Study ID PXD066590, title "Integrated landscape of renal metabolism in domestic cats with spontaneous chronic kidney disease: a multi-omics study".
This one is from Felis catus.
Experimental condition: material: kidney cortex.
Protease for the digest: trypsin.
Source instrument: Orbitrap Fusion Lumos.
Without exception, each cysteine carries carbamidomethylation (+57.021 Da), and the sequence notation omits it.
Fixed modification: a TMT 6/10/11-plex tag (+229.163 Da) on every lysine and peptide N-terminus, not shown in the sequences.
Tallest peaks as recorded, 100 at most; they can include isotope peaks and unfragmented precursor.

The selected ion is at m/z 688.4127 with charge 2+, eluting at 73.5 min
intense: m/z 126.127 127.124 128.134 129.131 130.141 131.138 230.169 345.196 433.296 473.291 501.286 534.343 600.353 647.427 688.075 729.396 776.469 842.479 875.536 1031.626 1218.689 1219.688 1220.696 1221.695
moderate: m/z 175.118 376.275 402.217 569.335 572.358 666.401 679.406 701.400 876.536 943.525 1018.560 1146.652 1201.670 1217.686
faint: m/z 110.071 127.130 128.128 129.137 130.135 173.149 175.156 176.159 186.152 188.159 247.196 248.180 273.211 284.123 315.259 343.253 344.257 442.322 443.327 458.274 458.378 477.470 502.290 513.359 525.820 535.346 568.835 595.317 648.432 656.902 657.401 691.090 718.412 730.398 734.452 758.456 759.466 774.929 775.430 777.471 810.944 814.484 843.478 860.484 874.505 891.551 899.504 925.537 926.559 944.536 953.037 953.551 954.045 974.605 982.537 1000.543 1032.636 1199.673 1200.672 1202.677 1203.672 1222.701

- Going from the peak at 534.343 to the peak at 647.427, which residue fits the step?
  Peak-to-peak difference 113.084; matches leucine or isoleucine (L/I), residue mass 113.084.

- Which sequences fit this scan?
  DGVVEITGK [99%]

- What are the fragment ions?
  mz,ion
376.275,y1
433.296,y2
534.343,y3
647.427,y4
776.469,y5
875.536,y6
974.605,y7
1031.626,y8
345.196,b1
402.217,b2
501.286,b3
600.353,b4
729.396,b5
842.479,b6
943.525,b7
1000.543,b8
758.456,y5-H2O
982.537,b8-H2O
473.291,a3
572.358,a4
701.400,a5
814.484,a6
679.406,precursor-H2O(2+)
230.169,intact tag
126.127,tag reporter
127.124,tag reporter
127.130,tag reporter
128.128,tag reporter
128.134,tag reporter
129.131,tag reporter
129.137,tag reporter
130.135,tag reporter
130.141,tag reporter
131.138,tag reporter
502.290,b3 M+1
535.346,y3 M+1
648.432,y4 M+1
730.398,b5 M+1
759.466,y5-H2O M+1
777.471,y5 M+1
843.478,b6 M+1
876.536,y6 M+1
944.536,b7 M+1
1032.636,y8 M+1

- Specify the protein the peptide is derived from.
  Heat shock protein beta-1 (HSPB1, M3WWP2), residues 115 to 123; number of other genes with the same peptide: 1.